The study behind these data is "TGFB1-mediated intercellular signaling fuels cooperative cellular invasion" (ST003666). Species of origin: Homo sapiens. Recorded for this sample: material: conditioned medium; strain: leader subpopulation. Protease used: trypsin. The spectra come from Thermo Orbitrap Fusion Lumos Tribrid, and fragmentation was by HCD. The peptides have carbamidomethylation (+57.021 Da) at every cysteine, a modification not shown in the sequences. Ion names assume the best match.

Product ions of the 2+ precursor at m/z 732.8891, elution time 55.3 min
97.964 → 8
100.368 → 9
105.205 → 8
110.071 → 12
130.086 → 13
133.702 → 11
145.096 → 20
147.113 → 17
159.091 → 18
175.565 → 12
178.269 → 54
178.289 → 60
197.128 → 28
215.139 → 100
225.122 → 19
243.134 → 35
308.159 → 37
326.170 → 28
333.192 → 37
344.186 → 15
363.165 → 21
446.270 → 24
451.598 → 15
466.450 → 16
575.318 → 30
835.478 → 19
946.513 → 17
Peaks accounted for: 147.11: y1; 333.19: y2; 575.32: y4; 835.48: y6; 243.13: b2; 344.19: b3; 130.09: y1-NH3; 946.51: y7-NH3; 225.12: b2-H2O; 326.17: b3-H2O; 215.14: a2; 363.17: int SQF; 159.09: W immonium
Suggested sequence: ELTASQFLEIWK (prob. 0.99)
PTMs: none; Elemental formula: C69H105N15O20; Matched intensity: 54%; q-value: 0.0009; From protein: Calretinin (CALB2, P22676); Organism: Homo sapiens; Cleavage: one end was not made by the enzyme